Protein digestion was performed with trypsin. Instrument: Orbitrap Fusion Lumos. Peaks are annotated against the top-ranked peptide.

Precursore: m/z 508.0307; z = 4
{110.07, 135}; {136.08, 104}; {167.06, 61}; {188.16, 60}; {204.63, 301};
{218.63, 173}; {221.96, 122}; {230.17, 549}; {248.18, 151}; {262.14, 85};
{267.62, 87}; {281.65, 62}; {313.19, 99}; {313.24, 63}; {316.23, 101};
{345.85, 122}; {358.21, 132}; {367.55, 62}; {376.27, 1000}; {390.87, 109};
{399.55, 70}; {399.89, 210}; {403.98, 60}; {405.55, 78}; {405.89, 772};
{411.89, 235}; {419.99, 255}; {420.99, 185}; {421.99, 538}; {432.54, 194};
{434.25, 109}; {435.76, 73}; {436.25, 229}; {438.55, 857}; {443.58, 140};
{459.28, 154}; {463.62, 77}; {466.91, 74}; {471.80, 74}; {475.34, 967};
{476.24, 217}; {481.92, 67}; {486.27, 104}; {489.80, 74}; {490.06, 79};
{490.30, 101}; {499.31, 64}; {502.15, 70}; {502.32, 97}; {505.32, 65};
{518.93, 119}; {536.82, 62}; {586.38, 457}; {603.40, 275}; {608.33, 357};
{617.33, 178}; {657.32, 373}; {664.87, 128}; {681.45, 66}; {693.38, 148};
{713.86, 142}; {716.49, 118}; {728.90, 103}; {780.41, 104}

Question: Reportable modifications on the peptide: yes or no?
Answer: Yes. Reportable: a TMT 6/10/11-plex tag on the N-terminus, phosphorylation on S1, a TMT 6/10/11-plex tag on K5 and a TMT 6/10/11-plex tag on K11.

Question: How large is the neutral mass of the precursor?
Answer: A neutral mass of 2028.094 Da follows from (m/z − 1.00728) × 4.

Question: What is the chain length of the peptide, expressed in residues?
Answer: Length: 11 residues.

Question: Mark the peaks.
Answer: y1 +K(tmt) = 376.27, y2 +V = 475.34, y3 +Q = 603.40, y4 +L = 716.49, b2²⁺ +(tmt)-S(ph)H = 267.62, b5³⁺ +SGK(tmt) = 345.85, b7²⁺ +YD = 657.32, b7³⁺ = 438.55, b8²⁺ +L = 713.86, b8³⁺ = 476.24, b9³⁺ +Q = 518.93, y3-NH3 = 586.38, b2-H3PO4 = 436.25, b2-H3PO4²⁺ = 218.63, b3-H3PO4²⁺ = 262.14, b7-H3PO4²⁺ = 608.33, b8-H3PO4²⁺ = 664.87, b9-H3PO4²⁺ = 728.90, SGK(tmt) internal = 502.32, GK(tmt)YD internal = 693.38, immonium H = 110.07, immonium Y = 136.08, intact tag = 230.17

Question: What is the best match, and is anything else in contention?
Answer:
- (tmt)-S(ph)HSGK(tmt)YDLQVK(tmt) 0.98

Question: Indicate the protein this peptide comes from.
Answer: Myosin-binding protein C, slow-type (Mybpc1, A0A571BEN1), residues 873 to 883.